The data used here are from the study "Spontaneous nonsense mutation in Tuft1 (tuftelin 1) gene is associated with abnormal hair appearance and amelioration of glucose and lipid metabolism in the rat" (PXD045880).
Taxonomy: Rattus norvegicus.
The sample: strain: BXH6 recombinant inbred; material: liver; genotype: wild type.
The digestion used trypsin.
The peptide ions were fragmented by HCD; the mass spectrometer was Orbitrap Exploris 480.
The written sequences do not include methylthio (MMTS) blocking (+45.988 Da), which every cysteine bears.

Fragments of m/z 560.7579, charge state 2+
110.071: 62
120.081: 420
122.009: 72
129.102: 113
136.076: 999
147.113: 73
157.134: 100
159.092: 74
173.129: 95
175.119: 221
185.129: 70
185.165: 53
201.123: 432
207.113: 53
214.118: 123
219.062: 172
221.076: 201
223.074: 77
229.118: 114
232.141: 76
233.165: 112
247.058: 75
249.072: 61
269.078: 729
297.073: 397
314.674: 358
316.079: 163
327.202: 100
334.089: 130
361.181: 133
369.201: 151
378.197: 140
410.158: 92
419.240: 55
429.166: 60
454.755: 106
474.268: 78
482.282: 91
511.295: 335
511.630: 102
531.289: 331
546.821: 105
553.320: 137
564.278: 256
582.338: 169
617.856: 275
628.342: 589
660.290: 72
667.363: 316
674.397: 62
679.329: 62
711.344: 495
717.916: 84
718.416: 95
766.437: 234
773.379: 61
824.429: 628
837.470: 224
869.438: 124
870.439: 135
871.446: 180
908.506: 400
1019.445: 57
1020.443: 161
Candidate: CFLFWSGSK
Confidence: 90%
Other possibilities: none
Chemical formula: C53H73N11O12S2
Precursor error: +11.7 ppm
Matched intensity: 28%
Bonds covered: 5 of 8
Stretches of unproven order: C1-F2, S6-S8
Annotated peaks:
147.113 y1
378.197 y4
564.278 y5
711.344 y6
824.429 y7
297.073 b2
410.158 b3
129.102 y1-H2O
122.009 a1
269.078 a2
120.081 imm. F
159.092 imm. W